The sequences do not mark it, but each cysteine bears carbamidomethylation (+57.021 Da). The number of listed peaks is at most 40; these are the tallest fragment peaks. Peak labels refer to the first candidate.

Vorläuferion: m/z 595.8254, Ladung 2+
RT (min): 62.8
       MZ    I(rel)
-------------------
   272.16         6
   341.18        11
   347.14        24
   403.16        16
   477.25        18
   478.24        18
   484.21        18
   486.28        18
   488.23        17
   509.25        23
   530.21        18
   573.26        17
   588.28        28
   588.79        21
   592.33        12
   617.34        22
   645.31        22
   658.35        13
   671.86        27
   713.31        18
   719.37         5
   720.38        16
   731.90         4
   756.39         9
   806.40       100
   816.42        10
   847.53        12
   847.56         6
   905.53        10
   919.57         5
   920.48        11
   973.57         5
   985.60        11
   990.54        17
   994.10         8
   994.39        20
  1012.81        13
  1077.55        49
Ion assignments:
y4: 477.25
y6 +EI: 719.37
y7 +S: 806.40
y9 +AL: 990.54
y10 +S: 1077.55
b3 +ISA: 272.16
Best match: ISALSEIGWSK, probability 99%
Mods: none
Chemical formula: C54H87N13O17
Calculated mass: 1189.6343 Da
Explained intensity: 29%
Observed mass: 1189.636 Da
Residues the ladder does not order: E6-I7, G8-K11

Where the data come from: The sample originates from Flavobacterium johnsoniae. Sample conditions: medium: CYE medium. The protease used was trypsin. The spectra were recorded on timsTOF Pro.